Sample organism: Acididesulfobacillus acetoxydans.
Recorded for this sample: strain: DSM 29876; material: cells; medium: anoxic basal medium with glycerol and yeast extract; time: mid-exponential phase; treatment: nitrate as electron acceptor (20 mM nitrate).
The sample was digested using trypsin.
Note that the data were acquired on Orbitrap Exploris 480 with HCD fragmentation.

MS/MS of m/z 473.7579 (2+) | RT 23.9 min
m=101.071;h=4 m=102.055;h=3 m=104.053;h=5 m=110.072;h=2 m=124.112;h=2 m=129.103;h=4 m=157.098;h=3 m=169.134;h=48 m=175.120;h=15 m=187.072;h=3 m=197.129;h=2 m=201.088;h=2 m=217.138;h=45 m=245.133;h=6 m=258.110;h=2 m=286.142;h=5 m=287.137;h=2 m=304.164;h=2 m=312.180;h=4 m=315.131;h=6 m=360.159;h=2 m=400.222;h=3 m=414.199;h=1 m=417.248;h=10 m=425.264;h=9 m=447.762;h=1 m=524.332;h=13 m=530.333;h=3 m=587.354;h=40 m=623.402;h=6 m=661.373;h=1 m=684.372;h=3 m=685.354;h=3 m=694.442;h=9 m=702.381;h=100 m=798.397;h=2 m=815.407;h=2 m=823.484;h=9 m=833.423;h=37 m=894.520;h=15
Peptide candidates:
- LMDGILER - 0.99
Mods: none
Chemical formula: C40H71N11O13S
Calculated mass: 945.4954 Da
Error: +6.2 ppm
Source protein: Cysteine desulfurase IscS (iscS, A0A8S0WNZ6)
Matched peaks: y(1) = 175.120, y(2) = 304.164, y(3) = 417.248, y(4) = 530.333, y(5) = 587.354, y(6) = 702.381, y(7) = 833.423, b(2) = 245.133, b(3) = 360.159, y(2)-NH3 = 287.137, y(3)-NH3 = 400.222, y(6)-H2O = 684.372, y(6)-NH3 = 685.354, y(7)-H2O = 815.407, a(2) = 217.138, immonium E = 102.055, immonium M = 104.053
Likely co-fragmented peptide: VGEQIAEAVVLHR [z=3] - b(2) = 157.098, b(3) = 286.142, y(2) = 312.180, b(4) = 414.199, y(3) = 425.264, y(4) = 524.332, y(5) = 623.402, y(6) = 694.442, y(7) = 823.484, y(8) = 894.520